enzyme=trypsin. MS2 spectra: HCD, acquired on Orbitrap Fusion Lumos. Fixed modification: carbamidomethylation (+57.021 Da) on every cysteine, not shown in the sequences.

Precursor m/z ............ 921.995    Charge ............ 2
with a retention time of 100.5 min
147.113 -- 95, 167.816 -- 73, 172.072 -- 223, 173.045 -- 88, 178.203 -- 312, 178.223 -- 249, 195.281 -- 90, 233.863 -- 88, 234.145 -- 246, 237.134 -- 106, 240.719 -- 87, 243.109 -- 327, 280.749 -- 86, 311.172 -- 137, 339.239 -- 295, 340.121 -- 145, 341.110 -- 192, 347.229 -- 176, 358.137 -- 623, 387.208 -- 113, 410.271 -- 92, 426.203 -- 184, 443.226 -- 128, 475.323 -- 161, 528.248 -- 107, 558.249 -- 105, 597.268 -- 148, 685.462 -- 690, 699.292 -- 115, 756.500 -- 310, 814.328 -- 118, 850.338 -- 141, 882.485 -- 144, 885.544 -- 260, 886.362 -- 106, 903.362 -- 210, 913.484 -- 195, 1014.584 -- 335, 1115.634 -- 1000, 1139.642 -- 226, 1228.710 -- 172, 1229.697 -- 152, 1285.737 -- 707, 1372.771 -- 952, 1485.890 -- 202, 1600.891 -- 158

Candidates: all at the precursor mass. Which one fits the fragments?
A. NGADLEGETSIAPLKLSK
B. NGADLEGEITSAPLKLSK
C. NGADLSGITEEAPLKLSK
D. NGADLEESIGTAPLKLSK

The answer is C. b and y ions matched to peaks: 11 for A, 11 for B, 17 for C and 11 for D.

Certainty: 99%
Fragment matches: 147.113 [y1]; 172.072 [b2]; 234.145 [y2]; 243.109 [b3]; 339.239 [int. PLK]; 340.121 [b4-18]; 341.110 [b4-17]; 347.229 [y3]; 358.137 [b4]; 475.323 [y4]; 558.249 [b6]; 597.268 [b7-18]; 685.462 [y6]; 756.500 [y7]; 885.544 [y8]; 913.484 [prec-17^2+]; 1014.584 [y9]; 1115.634 [y10]; 1228.710 [y11]; 1285.737 [y12]; 1372.771 [y13]; 1600.891 [y15]